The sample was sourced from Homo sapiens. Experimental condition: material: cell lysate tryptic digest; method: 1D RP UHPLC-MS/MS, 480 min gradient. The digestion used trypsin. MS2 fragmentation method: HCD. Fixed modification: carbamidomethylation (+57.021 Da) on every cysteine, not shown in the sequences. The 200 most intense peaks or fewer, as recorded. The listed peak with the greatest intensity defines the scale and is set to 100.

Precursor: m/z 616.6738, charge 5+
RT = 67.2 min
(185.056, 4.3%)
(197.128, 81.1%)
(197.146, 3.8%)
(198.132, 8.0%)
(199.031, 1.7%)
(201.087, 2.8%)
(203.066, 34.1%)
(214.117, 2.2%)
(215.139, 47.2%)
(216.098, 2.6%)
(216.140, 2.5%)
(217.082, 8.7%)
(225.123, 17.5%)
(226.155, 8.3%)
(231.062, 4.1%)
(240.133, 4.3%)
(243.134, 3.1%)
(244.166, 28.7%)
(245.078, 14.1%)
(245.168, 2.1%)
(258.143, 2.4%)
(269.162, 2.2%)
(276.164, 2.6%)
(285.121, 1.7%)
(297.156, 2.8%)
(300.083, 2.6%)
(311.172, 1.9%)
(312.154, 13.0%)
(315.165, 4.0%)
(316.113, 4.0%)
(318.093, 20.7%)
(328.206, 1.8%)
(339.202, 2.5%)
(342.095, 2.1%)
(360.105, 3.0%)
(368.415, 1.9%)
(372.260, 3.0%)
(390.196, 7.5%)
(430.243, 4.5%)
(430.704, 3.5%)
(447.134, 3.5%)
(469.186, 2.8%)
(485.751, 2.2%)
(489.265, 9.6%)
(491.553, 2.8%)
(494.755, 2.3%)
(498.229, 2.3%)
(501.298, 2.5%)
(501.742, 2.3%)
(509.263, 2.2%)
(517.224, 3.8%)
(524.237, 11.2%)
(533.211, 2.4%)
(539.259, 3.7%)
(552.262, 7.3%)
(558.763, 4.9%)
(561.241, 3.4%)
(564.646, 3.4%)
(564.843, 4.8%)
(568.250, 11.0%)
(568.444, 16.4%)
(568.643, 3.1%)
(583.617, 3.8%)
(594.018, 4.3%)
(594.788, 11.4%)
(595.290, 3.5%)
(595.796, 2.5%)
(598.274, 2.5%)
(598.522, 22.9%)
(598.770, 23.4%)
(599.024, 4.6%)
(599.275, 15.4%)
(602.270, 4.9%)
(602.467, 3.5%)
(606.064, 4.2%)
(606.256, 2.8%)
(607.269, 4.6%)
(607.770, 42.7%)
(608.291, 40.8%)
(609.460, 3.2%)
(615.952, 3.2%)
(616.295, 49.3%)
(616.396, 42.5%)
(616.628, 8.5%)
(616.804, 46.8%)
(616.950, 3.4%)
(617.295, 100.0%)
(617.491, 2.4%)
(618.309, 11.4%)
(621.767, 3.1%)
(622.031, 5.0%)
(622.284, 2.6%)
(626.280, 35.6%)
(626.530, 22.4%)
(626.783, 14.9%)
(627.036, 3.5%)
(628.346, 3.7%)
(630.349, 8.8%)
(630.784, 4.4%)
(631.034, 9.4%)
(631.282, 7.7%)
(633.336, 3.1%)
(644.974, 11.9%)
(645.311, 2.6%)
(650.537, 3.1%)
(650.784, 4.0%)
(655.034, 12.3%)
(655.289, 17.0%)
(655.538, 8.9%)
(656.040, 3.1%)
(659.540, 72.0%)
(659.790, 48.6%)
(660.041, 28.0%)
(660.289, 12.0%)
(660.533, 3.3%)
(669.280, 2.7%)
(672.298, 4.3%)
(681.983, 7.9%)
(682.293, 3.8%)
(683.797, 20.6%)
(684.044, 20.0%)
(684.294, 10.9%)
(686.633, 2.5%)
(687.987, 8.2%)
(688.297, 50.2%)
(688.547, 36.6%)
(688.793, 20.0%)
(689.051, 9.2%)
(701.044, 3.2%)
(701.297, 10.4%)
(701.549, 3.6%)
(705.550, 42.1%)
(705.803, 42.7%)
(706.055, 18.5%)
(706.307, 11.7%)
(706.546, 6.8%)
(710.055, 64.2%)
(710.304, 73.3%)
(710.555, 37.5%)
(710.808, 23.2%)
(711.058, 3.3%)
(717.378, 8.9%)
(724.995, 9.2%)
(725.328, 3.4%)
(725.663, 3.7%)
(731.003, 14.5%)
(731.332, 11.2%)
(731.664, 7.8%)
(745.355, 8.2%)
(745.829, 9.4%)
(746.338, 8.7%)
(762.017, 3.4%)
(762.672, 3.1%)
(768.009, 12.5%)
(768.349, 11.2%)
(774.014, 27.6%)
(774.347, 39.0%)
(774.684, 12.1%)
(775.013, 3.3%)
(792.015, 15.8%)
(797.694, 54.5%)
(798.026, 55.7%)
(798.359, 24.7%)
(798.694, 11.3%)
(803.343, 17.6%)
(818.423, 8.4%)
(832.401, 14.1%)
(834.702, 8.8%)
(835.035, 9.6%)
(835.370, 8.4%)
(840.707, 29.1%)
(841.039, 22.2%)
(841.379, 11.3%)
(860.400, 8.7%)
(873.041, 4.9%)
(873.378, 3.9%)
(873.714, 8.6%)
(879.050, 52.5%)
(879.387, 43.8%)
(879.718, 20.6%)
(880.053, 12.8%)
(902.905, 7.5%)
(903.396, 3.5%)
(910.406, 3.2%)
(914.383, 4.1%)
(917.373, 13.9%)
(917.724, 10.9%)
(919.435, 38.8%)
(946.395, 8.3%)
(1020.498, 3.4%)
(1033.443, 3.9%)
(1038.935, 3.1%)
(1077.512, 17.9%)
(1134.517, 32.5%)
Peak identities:
mz,ion
215.139,a2
225.123,b2-H2O
226.155,y2-H2O
243.134,b2
244.166,y2
245.168,y2+i
297.156,int EKG-H2O
300.083,int SDD-H2O
312.154,b3-H2O
315.165,int EKG
316.113,int DEA
318.093,int SDD
342.095,int DDE-H2O
360.105,int DDE
372.260,y3
430.704,y7^2
447.134,int SDDE
485.751,y8-H2O^2
494.755,y8^2
501.298,y4
552.262,y9^2
568.250,y24^5
602.270,y15^3
630.349,y5
644.974,y16^3
645.311,y16^3+i
672.298,y11-H2O^2
687.987,y17^3
731.003,y18^3
731.332,y18^3+i
731.664,y18^3+2i
745.829,y12^2
774.014,y19^3
774.347,y19^3+i
774.684,y19^3+2i
775.013,y19^3+3i
797.694,y20^3
798.026,y20^3+i
798.359,y20^3+2i
798.694,y20^3+3i
840.707,y21^3
841.039,y21^3+i
841.379,y21^3+2i
860.400,y7
879.050,y22^3
879.387,y22^3+i
879.718,y22^3+2i
880.053,y22^3+3i
902.905,y15^2
946.395,y24^3
Top hit: EISDDEAEEEKGEKEEEDKDDEEKPK (0.99)
Modifications: none; Theoretical neutral mass: 3078.3161 Da; Precursor mass error: +5.4 ppm; Neutral mass: 3078.333 Da; Stretches of unproven order: E1-I2, S3-D4, G12-K14, P25-K26